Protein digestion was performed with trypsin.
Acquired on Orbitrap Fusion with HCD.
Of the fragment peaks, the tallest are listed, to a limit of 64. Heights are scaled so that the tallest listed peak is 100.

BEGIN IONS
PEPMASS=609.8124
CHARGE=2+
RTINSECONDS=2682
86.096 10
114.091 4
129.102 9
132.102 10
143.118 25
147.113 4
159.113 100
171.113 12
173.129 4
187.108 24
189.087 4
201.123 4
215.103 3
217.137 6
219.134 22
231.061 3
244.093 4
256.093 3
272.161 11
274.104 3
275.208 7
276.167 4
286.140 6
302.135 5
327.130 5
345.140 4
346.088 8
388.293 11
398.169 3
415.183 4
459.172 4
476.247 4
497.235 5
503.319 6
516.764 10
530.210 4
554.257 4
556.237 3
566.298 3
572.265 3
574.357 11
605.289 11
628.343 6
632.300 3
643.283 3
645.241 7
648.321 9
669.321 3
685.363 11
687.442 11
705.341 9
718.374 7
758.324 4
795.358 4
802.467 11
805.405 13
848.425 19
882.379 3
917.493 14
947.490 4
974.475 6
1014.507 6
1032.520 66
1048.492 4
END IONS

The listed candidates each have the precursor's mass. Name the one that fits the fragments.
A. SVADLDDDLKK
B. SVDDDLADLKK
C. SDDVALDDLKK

Select B (SVDDDLADLKK).

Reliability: 99%
Ion assignments: 159.113 -> a2, 1032.520 -> y9, 187.108 -> b2, 917.493 -> y8, 802.467 -> y7, 687.442 -> y6, 388.293 -> y3, 574.357 -> y5, 86.096 -> imm(L/I), 516.764 -> y9(2+), 129.102 -> y1-18, 346.088 -> internal DDD, 275.208 -> y2, 503.319 -> y4, 1014.507 -> y9-18, 302.135 -> b3, 147.113 -> y1, 459.172 -> internal DDDL, 415.183 -> internal DDLA, 566.298 -> y10(2+), 231.061 -> internal DD, 215.103 -> internal VD